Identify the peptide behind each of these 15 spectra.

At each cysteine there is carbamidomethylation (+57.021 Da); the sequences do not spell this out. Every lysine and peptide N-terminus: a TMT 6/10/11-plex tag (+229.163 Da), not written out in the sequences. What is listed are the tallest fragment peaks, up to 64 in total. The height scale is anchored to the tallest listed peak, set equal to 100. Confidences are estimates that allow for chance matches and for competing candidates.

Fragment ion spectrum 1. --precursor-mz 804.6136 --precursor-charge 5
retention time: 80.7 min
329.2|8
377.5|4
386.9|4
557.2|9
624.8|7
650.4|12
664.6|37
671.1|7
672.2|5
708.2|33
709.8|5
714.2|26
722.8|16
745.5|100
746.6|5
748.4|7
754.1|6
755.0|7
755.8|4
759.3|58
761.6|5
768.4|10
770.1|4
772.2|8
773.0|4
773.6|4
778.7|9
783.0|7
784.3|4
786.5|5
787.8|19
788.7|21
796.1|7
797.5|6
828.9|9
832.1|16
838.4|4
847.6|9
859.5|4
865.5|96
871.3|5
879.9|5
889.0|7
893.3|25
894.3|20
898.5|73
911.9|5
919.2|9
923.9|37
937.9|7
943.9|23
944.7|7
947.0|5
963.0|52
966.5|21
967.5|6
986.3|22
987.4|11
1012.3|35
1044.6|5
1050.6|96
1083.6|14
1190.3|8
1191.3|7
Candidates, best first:
#1 VPMNTVDFGHVTEEWRDLQSAEKEEQEK (near certain, 99%)
Elemental formula: C167[13C]12H279N42[15N]3O57S | Share of listed intensity explained: 61% | Bond coverage: 14 of 27 | Protein match: Synaptotagmin-1 (Syt1, P46096)
Peak annotations: 624.8 y6++, 768.4 y9++, 889.0 y11++, 745.5 y14+++, 788.7 y15+++, 865.5 y17+++, 898.5 y18+++, 943.9 y19+++, 963.0 y20+++, 1012.3 y21+++, 1050.6 y22+++, 1083.6 y23+++, 329.2 b1, 557.2 b3, 772.2 b5, 664.6 b10++, 714.2 b11++, 893.3 b14++, 828.9 b13++ or b19+++, 986.3 b15++ or b7

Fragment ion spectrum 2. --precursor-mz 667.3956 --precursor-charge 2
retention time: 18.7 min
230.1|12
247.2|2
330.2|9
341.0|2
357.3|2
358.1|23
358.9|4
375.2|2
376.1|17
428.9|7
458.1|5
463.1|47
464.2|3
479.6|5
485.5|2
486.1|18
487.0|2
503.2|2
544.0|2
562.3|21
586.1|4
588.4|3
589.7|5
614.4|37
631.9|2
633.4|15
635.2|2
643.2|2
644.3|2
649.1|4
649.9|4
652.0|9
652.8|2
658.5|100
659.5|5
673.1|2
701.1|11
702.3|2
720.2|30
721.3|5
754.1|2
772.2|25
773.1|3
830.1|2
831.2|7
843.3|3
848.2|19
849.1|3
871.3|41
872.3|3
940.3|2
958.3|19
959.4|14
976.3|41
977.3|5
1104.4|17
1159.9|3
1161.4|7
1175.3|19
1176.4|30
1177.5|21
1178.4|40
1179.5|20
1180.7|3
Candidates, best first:
#1 QQQSAVSK (near certain, 99%)
Elemental formula: C51[13C]8H102N14[15N]2O18 | Share of listed intensity explained: 69% | Bond coverage: 7 of 7 | Protein match: Syndetin (Vps50, Q8CI71)
Peak annotations: 376.1 y1, 463.1 y2, 562.3 y3, 633.4 y4, 720.2 y5, 848.2 y6, 976.3 y7, 358.1 b1, 486.1 b2, 614.4 b3, 701.1 b4, 772.2 b5, 871.3 b6, 958.3 b7, 831.2 y6-NH3, 940.3 b7-H2O, 330.2 a1, 458.1 a2, 586.1 a3, 843.3 a6, 658.5 prec-H2O++, 358.9 b1 isotope, 464.2 y2 isotope, 487.0 b2 isotope, 721.3 y5 isotope, 773.1 b5 isotope, 849.1 y6 isotope, 872.3 b6 isotope, 959.4 b7 isotope, 977.3 y7 isotope

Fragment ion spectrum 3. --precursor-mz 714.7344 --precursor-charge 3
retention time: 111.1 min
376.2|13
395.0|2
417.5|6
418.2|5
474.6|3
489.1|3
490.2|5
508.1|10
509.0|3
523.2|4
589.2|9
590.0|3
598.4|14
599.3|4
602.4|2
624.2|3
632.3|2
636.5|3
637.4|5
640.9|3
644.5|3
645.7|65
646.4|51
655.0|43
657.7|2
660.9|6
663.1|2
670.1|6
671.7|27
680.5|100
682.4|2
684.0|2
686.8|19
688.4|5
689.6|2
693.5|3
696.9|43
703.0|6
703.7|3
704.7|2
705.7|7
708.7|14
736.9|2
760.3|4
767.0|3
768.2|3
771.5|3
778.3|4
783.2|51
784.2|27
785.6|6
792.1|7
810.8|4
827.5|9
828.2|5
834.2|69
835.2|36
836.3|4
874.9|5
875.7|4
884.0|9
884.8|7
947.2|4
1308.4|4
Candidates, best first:
#1 MVPIIPGGNSIPLTFSNR (very likely, 90%)
Elemental formula: C94[13C]4H161N24[15N]O26S | Share of listed intensity explained: 64% | Bond coverage: 7 of 17
Peak annotations: 376.2 y3, 523.2 y4, 624.2 y5, 834.2 y7, 947.2 y8, 680.5 y13++, 736.9 y14++, 670.1 b4, 783.2 b5, 598.4 b10++, 1308.4 b11, 655.0 b11++, 884.0 b15++, 589.2 b10-H2O++, 645.7 b11-H2O++, 671.7 y13-NH3++ or y13-H2O++, 708.7 prec-H2O+++, 784.2 b5 isotope, 835.2 y7 isotope

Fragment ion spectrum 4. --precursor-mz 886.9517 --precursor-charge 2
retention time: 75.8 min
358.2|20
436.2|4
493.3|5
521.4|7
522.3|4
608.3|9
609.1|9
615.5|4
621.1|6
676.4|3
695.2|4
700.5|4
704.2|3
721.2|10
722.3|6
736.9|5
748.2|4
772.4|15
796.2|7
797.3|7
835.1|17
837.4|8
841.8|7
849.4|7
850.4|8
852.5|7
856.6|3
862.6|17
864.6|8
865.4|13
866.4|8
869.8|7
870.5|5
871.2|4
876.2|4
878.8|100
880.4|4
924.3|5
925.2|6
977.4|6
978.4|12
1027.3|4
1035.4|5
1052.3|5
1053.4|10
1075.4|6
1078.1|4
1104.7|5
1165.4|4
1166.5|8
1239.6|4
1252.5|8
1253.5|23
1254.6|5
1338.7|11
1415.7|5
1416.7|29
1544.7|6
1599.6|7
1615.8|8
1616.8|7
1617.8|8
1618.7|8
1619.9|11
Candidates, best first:
#1 QYSLQQTCVFNR (near certain, 99%)
Elemental formula: C74[13C]4H122N21[15N]O23S | Share of listed intensity explained: 37% | Bond coverage: 8 of 11 | Protein match: HECT-type E3 ubiquitin transferase (Herc1, E9PZP8)
Peak annotations: 436.2 y3, 695.2 y5, 796.2 y6, 924.3 y7, 1052.3 y8, 1252.5 y10, 1415.7 y11, 358.2 b1, 521.4 b2, 608.3 b3, 721.2 b4, 849.4 b5, 977.4 b6, 1035.4 y8-NH3, 704.2 b4-NH3, 493.3 a2, 878.8 prec-NH3++, 722.3 b4 isotope

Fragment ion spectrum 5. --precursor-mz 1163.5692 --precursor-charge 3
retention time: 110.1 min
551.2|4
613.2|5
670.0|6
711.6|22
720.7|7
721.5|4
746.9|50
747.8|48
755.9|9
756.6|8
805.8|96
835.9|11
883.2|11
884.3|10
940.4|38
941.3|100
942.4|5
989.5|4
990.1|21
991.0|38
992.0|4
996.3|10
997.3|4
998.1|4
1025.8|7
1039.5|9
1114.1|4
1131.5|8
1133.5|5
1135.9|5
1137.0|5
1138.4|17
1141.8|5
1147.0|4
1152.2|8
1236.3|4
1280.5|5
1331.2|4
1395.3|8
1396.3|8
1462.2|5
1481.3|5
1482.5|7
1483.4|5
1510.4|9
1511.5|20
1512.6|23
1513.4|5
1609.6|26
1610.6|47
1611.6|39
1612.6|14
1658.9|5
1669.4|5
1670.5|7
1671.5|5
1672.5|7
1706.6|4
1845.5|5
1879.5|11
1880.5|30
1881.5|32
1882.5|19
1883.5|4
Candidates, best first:
#1 EFDYVINDLTAVPISTSPEEDSTWDFLR (very likely, 90%)
Elemental formula: C155[13C]4H235N34[15N]O53 | Share of listed intensity explained: 17% | Bond coverage: 8 of 27 | Protein match: Spermine synthase (Sms, P97355)
Peak annotations: 1481.3 y12, 1669.4 y14, 1879.5 y16, 940.4 y16++, 990.1 y17++, 1025.8 y18++, 883.2 b5, 996.3 b6, 1510.4 b11, 755.9 b11++, 1609.6 b12, 1706.6 b13, 997.3 b6 isotope

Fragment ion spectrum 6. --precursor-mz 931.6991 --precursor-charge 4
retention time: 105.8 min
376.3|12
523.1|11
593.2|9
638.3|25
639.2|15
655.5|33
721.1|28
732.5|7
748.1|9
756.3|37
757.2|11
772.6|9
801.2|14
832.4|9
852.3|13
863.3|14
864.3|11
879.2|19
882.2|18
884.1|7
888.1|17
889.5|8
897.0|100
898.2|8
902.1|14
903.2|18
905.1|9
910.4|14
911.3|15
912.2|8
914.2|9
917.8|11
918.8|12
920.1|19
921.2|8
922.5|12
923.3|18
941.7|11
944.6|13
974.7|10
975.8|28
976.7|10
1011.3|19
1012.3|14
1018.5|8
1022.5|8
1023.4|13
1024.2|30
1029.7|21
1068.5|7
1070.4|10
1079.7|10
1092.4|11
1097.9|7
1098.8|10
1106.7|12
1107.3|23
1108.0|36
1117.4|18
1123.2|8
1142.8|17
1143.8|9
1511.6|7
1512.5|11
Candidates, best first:
#1 NTFIGTPYWMAPEVIACDENPDATYDFK (near certain, 99%)
Elemental formula: C164[13C]8H249N35[15N]2O51S2 | Share of listed intensity explained: 34% | Bond coverage: 14 of 27 | Protein match: Traf2 and NCK-interacting protein kinase (Tnik, P83510)
Peak annotations: 376.3 y1, 523.1 y2, 638.3 y3, 801.2 y4, 902.1 y5, 593.2 y8++, 852.3 y12++, 944.6 y14++, 1107.3 y17++, 1142.8 y18++, 863.3 b6, 1123.2 b8, 655.5 b9++, 1511.6 b11, 756.3 b11++, 918.8 b14++, 975.8 b15++, 1011.3 b16++, 884.1 y5-H2O, 1070.4 y7-H2O, 1097.9 y17-H2O++

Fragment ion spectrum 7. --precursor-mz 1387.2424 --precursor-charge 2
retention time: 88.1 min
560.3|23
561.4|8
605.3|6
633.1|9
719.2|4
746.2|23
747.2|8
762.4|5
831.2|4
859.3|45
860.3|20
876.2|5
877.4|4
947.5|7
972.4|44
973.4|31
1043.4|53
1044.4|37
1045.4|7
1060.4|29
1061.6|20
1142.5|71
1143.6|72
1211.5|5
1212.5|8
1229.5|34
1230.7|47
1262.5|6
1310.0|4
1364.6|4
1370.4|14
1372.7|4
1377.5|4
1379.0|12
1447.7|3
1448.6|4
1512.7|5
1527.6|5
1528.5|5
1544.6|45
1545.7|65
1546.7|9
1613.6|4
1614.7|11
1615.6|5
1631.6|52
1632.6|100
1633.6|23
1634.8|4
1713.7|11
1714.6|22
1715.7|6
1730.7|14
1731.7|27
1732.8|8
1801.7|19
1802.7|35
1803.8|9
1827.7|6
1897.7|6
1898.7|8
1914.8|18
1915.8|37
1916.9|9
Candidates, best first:
#1 ENCLILAVSPANSDLANSDALK (near certain, 99%)
Elemental formula: C113[13C]8H203N29[15N]2O40S | Share of listed intensity explained: 57% | Bond coverage: 14 of 21 | Protein match: Dynamin-1 (Dnm1, P39053)
Peak annotations: 560.3 y3, 762.4 y5, 876.2 y6, 947.5 y7, 1060.4 y8, 1262.5 y10, 1447.7 y12, 1544.6 y13, 1631.6 y14, 1730.7 y15, 1801.7 y16, 1914.8 y17, 633.1 b3, 746.2 b4, 859.3 b5, 972.4 b6, 1043.4 b7, 1142.5 b8, 1229.5 b9, 1713.7 b14, 1897.7 b16, 1527.6 y13-NH3, 1613.6 y14-H2O, 1614.7 y14-NH3, 1211.5 b9-H2O, 1212.5 b9-NH3, 831.2 a5, 1379.0 prec-NH3++, 561.4 y3 isotope, 747.2 b4 isotope, 860.3 b5 isotope, 973.4 b6 isotope, 1044.4 b7 isotope, 1061.6 y8 isotope, 1528.5 y13-NH3 isotope, 1615.6 y14-NH3 isotope, 1898.7 b16 isotope

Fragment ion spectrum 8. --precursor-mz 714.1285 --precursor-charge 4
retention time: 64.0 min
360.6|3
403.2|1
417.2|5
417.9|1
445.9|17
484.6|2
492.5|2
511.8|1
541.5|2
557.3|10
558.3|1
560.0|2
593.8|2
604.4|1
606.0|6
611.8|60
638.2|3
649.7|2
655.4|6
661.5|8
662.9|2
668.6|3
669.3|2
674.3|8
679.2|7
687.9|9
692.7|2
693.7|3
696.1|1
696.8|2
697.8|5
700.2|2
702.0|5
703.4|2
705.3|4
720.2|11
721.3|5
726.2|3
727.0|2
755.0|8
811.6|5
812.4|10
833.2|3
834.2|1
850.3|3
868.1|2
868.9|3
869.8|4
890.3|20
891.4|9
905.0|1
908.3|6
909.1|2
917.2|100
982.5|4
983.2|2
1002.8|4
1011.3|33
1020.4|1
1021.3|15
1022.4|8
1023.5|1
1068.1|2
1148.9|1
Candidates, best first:
#1 QAQYLGMPINGPFKPDHYRY (near certain, 99%)
Elemental formula: C127[13C]8H199N31[15N]2O33S | Share of listed intensity explained: 69% | Bond coverage: 9 of 19
Peak annotations: 638.2 y4, 850.3 y6, 755.0 y10++, 812.4 y11++, 917.2 y13++, 611.8 y13+++, 982.5 y14++, 1011.3 y15++, 557.3 b3, 720.2 b4, 890.3 b6, 445.9 b6++, 1021.3 b7, 558.3 b3 isotope, 721.3 b4 isotope, 891.4 b6 isotope, 1022.4 b7 isotope

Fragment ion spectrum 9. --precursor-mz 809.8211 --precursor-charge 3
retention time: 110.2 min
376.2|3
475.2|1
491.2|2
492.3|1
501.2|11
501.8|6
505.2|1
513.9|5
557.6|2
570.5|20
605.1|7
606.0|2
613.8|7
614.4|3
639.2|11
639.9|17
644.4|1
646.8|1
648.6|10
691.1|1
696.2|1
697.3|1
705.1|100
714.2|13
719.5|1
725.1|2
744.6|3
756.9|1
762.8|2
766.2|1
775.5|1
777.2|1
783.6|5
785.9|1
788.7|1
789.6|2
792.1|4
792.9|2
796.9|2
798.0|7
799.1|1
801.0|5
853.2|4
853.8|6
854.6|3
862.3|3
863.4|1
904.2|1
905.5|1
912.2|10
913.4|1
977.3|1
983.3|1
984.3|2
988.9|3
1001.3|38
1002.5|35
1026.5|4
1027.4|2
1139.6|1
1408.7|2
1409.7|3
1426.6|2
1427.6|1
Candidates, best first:
#1 QIIISEIISSLPSIVNDK (near certain, 99%)
Elemental formula: C104[13C]8H193N23[15N]2O33 | Share of listed intensity explained: 57% | Bond coverage: 6 of 17 | Protein match: Pumilio homolog 3 (Pum3, Q8BKS9)
Peak annotations: 376.2 y1, 605.1 y3, 1001.3 y7, 501.2 y7++, 570.5 b8++, 613.8 b9++, 714.2 b11++, 862.3 b14++, 912.2 b15++, 648.6 b10-H2O++, 1409.7 b11-NH3, 705.1 b11-H2O++, 606.0 y3 isotope

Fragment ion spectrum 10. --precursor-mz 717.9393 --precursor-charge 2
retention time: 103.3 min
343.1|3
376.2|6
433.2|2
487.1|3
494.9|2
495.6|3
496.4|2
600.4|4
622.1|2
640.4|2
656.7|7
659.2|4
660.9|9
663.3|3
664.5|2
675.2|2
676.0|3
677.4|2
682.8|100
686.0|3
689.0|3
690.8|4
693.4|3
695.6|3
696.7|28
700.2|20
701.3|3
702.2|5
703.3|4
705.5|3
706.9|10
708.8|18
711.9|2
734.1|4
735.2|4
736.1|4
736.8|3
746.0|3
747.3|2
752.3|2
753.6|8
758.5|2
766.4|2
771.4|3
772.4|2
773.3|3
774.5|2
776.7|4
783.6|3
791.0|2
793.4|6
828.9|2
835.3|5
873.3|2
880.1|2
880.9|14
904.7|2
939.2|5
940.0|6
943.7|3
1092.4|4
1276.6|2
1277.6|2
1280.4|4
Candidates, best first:
#1 LGSLTATWK (very likely, 90%)
Elemental formula: C61[13C]8H113N13[15N]2O17 | Share of listed intensity explained: 12% | Bond coverage: 6 of 8 | Protein match: Leucine rich adaptor protein 1 (Lurap1, Q9D6I9)
Peak annotations: 376.2 y1, 663.3 y3, 835.3 y5, 1092.4 y8, 343.1 b1, 487.1 b3, 600.4 b4, 873.3 b7, 708.8 prec-H2O++

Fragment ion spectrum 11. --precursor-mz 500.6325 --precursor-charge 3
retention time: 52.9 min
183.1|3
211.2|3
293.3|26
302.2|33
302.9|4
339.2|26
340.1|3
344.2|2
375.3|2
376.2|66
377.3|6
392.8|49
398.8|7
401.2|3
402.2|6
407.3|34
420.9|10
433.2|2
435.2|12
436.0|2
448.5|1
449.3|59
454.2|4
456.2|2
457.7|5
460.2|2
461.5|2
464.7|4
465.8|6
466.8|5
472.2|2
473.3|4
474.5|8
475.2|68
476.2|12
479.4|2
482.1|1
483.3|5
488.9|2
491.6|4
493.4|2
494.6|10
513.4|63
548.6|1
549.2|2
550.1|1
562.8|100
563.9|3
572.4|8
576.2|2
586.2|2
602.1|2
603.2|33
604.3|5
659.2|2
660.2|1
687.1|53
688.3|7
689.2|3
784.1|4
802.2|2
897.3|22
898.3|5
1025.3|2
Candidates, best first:
#1 DQVDPLQVK (near certain, 99%)
Elemental formula: C61[13C]8H116N14[15N]2O20 | Share of listed intensity explained: 77% | Bond coverage: 6 of 8 | Protein match: Microtubule-actin cross-linking factor 1, isoforms 6/7 (Macf1, Q69ZZ9)
Peak annotations: 376.2 y1, 475.2 y2, 603.2 y3, 302.2 y3++, 407.3 y5++, 464.7 y6++, 572.4 b3, 687.1 b4, 344.2 b4++, 784.1 b5, 392.8 b5++, 897.3 b6, 449.3 b6++, 513.4 b7++, 562.8 b8++, 494.6 prec-H2O+++, 377.3 y1 isotope, 476.2 y2 isotope, 604.3 y3 isotope, 688.3 b4 isotope, 898.3 b6 isotope

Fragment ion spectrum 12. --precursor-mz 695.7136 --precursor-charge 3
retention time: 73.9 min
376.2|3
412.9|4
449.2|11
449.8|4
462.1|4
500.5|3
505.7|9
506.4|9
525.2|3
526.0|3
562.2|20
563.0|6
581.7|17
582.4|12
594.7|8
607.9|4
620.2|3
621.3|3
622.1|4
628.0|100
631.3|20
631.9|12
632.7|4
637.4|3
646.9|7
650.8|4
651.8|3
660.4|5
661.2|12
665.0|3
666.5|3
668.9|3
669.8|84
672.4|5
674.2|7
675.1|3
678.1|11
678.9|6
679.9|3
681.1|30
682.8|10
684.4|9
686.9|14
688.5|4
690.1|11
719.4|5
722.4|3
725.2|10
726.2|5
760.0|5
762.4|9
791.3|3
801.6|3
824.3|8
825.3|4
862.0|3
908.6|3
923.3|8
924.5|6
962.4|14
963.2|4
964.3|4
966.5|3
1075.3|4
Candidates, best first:
#1 VFETDNNIVVYKGE (very likely, 90%)
Elemental formula: C89[13C]8H151N19[15N]2O29 | Share of listed intensity explained: 23% | Bond coverage: 5 of 13 | Protein match: 6-pyruvoyl tetrahydrobiopterin synthase (Pts, Q9R1Z7)
Peak annotations: 562.2 y3, 725.2 y4, 824.3 y5, 923.3 y6, 632.7 y9++, 581.7 b8++, 631.3 b9++, 762.4 b11++, 681.1 b10++ or y10-H2O++, 563.0 y3 isotope, 726.2 y4 isotope, 825.3 y5 isotope

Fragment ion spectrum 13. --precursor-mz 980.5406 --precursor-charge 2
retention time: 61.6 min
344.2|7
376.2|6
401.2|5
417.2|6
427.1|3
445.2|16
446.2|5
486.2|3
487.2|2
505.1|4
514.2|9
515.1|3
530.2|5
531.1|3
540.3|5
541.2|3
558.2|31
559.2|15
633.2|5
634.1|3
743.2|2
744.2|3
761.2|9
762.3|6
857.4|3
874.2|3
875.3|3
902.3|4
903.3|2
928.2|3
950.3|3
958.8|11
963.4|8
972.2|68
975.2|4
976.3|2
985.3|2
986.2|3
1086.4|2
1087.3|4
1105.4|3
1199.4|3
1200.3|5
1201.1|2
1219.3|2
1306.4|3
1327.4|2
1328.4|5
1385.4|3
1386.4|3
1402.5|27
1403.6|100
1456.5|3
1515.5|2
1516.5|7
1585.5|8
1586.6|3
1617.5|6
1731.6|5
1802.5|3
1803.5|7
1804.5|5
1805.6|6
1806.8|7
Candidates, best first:
#1 NTLPSNETIQQEK (near certain, 99%)
Elemental formula: C78[13C]8H144N20[15N]2O29 | Share of listed intensity explained: 47% | Bond coverage: 9 of 12 | Protein match: Thymosin beta (Tmsb15b1, A2AF33)
Peak annotations: 376.2 y1, 505.1 y2, 633.2 y3, 761.2 y4, 874.2 y5, 1402.5 y10, 1515.5 y11, 344.2 b1, 445.2 b2, 558.2 b3, 985.3 b7, 1199.4 b9, 1327.4 b10, 743.2 y4-H2O, 744.2 y4-NH3, 857.4 y5-NH3, 427.1 b2-H2O, 540.3 b3-H2O, 417.2 a2, 530.2 a3, 972.2 prec-NH3++, 446.2 b2 isotope, 559.2 b3 isotope, 762.3 y4 isotope

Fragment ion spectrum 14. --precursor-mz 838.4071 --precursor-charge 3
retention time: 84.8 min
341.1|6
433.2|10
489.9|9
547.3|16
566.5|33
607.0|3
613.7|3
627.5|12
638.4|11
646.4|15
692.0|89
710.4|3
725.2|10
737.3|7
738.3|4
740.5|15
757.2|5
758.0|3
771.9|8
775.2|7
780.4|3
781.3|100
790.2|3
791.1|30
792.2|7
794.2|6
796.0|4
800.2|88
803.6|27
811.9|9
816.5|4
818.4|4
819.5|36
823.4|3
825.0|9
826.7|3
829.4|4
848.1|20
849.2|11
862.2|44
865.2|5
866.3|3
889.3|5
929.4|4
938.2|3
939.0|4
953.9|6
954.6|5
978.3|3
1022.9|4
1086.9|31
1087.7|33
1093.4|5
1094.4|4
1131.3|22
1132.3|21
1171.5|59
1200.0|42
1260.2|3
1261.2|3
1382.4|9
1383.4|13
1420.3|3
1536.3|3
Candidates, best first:
#1 AHTVVQLDCEPWGPSHEPAGP (near certain, 99%)
Elemental formula: C108[13C]4H166N29[15N]O34S | Share of listed intensity explained: 74% | Bond coverage: 14 of 20 | Protein match: Leucine-rich repeat and fibronectin type-III domain-containing protein 3 (Lrfn3, Q8BLY3)
Peak annotations: 341.1 y4, 607.0 y6, 791.1 y8, 848.1 y9, 1131.3 y11, 566.5 y11++, 1260.2 y12, 1420.3 y13, 710.4 y13++, 938.2 y17++, 737.3 b5, 865.2 b6, 433.2 b6++, 978.3 b7, 489.9 b7++, 1093.4 b8, 547.3 b8++, 627.5 b9++, 1382.4 b10, 692.0 b10++, 740.5 b11++, 862.2 b13++, 953.9 b15++, 1086.9 b17++, 725.2 b17+++, 1171.5 b19++, 781.3 b19+++, 1200.0 b20++, 800.2 b20+++, 825.0 y15++ or b12-NH3++, 738.3 b5 isotope, 792.2 y8 isotope, 849.2 y9 isotope, 866.3 b6 isotope, 1094.4 b8 isotope

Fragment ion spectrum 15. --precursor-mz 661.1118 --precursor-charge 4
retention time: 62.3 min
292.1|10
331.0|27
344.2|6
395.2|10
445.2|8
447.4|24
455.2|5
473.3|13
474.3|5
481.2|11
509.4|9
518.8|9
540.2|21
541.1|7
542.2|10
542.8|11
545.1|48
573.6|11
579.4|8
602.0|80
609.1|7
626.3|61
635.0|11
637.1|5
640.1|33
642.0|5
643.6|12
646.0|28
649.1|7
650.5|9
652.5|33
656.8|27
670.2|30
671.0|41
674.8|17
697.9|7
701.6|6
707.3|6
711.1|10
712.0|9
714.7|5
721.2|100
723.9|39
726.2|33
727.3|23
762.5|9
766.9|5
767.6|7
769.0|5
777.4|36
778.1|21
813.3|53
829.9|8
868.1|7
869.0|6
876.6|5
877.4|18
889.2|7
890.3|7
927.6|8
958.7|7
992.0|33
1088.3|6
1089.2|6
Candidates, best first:
#1 NPVWYQALTHGLNEEQRK (near certain, 99%)
Elemental formula: C113[13C]8H187N31[15N]2O33 | Share of listed intensity explained: 48% | Bond coverage: 12 of 17 | Protein match: Importin-7 (Ipo7, Q9EPL8)
Peak annotations: 331.0 y3++, 395.2 y4++, 573.6 y7++, 602.0 y8++, 670.2 y9++, 447.4 y9+++, 721.2 y10++, 481.2 y10+++, 777.4 y11++, 518.8 y11+++, 813.3 y12++, 877.4 y13++, 958.7 y14++, 766.9 y17+++, 344.2 b1, 540.2 b3, 726.2 b4, 509.4 b6++, 992.0 b15++, 656.8 prec-H2O++++, 541.1 b3 isotope

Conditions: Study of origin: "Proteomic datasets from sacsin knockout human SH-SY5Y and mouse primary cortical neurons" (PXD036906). Origin (species): Mus musculus. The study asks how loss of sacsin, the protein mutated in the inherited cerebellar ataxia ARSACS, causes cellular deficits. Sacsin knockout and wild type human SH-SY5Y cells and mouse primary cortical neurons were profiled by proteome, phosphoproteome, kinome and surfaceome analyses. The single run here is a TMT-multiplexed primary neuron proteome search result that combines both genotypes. The digest was prepared with trypsin. The spectra were recorded with CID fragmentation. Expect fragment mass errors of up to 0.5 m/z.